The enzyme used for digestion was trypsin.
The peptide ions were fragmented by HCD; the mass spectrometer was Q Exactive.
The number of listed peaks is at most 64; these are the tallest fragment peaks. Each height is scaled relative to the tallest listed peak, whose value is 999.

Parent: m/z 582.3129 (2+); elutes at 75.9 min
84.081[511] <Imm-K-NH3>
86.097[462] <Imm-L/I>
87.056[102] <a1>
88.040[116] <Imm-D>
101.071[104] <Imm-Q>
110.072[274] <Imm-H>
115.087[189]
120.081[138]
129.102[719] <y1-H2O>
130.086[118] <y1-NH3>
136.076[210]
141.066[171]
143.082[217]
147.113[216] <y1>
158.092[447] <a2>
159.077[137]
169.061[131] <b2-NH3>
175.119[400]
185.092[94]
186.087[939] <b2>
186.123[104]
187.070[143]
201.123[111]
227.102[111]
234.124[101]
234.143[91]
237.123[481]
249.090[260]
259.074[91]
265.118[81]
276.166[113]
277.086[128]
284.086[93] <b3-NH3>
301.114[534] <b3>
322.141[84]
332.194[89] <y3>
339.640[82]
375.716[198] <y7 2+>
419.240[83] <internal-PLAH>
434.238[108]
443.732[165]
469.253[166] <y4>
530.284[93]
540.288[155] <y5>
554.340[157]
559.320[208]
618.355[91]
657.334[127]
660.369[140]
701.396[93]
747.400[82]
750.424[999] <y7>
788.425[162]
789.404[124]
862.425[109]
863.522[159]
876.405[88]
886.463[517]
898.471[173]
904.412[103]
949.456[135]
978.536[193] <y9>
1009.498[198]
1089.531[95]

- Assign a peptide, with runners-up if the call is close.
  NADLPLAHGQK, 0.99

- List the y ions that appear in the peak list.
  y1, y3, y4, y5, y7 and y9.